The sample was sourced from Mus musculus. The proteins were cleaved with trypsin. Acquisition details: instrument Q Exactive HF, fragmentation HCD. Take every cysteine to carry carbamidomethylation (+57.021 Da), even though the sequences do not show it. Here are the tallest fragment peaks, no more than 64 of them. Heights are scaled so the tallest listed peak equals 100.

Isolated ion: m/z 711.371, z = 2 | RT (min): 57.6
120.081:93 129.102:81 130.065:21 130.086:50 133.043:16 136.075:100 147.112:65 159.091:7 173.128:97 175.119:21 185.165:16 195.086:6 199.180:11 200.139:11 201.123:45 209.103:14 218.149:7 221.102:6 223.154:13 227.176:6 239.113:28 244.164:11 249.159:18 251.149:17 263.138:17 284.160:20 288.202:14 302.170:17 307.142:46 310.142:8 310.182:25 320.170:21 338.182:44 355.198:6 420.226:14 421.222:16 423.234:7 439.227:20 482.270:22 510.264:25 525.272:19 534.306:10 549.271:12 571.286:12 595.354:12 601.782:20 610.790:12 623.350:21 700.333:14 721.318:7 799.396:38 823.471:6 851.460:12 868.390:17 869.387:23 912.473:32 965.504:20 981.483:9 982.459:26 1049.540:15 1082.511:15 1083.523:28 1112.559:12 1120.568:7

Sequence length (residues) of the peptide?
The peptide has 12 residues.

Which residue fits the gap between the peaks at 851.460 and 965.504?
Spacing 114.044 -> asparagine (N), residue mass 114.043.

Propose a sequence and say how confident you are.
SLTAHIVENFYK (99%)

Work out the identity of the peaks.
  147.11 y1
  571.29 y4
  700.33 y5
  799.40 y6
  912.47 y7
  1049.54 y8
  525.27 y8²⁺
  1120.57 y9
  201.12 b2
  302.17 b3
  510.26 b5
  623.35 b6
  851.46 b8
  965.50 b9
  1112.56 b10
  129.10 y1-H2O
  130.09 y1-NH3
  284.16 b3-H2O
  355.20 b4-H2O
  173.13 a2
  482.27 a5
  595.35 a6
  209.10 internal-AH
  223.15 internal-HI-CO
  251.15 internal-HI
  423.23 internal-LTAH
  120.08 F immonium
  136.08 Y immonium